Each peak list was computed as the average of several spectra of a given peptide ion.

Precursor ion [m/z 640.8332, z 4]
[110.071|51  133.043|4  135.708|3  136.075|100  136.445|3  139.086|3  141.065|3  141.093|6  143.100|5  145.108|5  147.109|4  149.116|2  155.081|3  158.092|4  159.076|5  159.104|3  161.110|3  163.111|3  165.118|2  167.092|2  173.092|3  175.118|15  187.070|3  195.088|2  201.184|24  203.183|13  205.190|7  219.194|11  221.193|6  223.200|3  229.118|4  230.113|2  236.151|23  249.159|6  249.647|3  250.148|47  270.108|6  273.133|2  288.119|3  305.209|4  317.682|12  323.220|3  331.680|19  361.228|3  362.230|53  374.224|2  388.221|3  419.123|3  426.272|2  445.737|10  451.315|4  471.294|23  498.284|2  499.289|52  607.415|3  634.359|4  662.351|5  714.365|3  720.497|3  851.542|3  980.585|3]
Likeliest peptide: (+304.21)-GHYLN(+0.98)ATAGTC(+57.02)EEMIK(+304.21)R (prob. 99%)
Mods: an iTRAQ 8-plex tag on the N-terminus, deamidation on N5, carbamidomethylation on C11 and an iTRAQ 8-plex tag on K16 | Calculated mass: 2559.3035 Da | Backbone bonds with an ion: 11 of 16
Matched peaks:
y1: 175.118
y2: 607.415
y3: 720.497
y4: 851.542
y4^2: 426.272
y5: 980.585
y9^2: 714.365
b1: 362.230
b2: 499.289
b2^2: 250.148
b3: 662.351
b3^2: 331.680
b4^2: 388.221
b5^2: 445.737
y1-17: 158.092
a2: 471.294
a3: 634.359
GT-18 internal: 141.065
AT-18 internal: 155.081
GT internal: 159.076
AT internal: 173.092
N(+0.98)A internal: 187.070
LN(+0.98) internal: 229.118
TAG internal: 230.113
N(+0.98)AT-18 internal: 270.108
N(+0.98)AT internal: 288.119
C(+57.02)EE internal: 419.123
Imm-H: 110.071
Imm-C(cam): 133.043
Imm-Y: 136.075
cleaved tag: 305.209

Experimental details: The sample was sourced from Arabidopsis thaliana. The technique used to fragment the peptides was HCD.